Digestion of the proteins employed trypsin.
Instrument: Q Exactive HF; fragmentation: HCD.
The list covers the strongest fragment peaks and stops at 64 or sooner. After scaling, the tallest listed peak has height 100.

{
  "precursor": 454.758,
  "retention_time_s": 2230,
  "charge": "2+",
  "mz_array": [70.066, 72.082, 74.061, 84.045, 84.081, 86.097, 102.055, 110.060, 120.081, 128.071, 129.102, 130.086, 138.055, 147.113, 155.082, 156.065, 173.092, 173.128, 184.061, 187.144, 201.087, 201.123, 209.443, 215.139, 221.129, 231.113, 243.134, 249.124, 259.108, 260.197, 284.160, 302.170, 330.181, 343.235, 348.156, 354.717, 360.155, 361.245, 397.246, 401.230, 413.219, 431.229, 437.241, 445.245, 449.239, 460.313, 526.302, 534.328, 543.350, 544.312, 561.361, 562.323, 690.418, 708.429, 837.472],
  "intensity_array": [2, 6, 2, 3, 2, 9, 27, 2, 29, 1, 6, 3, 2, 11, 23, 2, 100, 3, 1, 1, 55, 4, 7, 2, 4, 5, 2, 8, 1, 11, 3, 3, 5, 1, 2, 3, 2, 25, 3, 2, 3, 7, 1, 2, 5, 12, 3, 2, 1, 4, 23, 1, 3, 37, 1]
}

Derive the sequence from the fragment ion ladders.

The precursor ion at m/z 454.758 carries charge 2+, so its neutral mass is 907.501 Da.

y series read C-terminus first; origin at water plus a proton (19.018):
y1 147.113: +128.095 = K
y2 260.197: +113.084 = L/I
y3 361.245: +101.048 = T
y4 460.313: +99.068 = V
y5 561.361: +101.048 = T
y6 708.429: +147.068 = F
y7 837.472: +129.043 = E
Going from the last y ion to the whole peptide (MH+): 71.04 = A

Stepping through the b ions from the N-terminus, beginning from a proton (1.007):
b2 201.087: +200.080 = a mass that would fit A + E
b3 348.156: +147.069 = F

The matching peptide is AEFTVTLK; 907.501 Da is its calculated mass. The ladders do not distinguish L from I.

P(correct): 0.99
Fragment ions: 72.08 V immonium | 74.06 T immonium | 84.05 E-H2O immonium | 84.08 K-NH3 immonium | 86.10 L/I immonium | 102.06 E immonium | 120.08 F immonium | 129.10 y1-H2O | 130.09 y1-NH3 | 147.11 y1 | 173.09 a2 | 173.13 internal TV-CO | 187.14 internal TL-CO | 201.09 b2 | 201.12 internal TV | 215.14 internal TL | 221.13 internal FT-CO | 231.11 internal FT-H2O | 249.12 internal FT | 260.20 y2 | 284.16 internal TVT-H2O | 302.17 internal TVT | 343.24 y3-H2O | 348.16 b3 | 354.72 y6^2 | 361.25 y3 | 449.24 internal FTVT | 460.31 y4 | 543.35 y5-H2O | 561.36 y5 | 690.42 y6-H2O | 708.43 y6 | 837.47 y7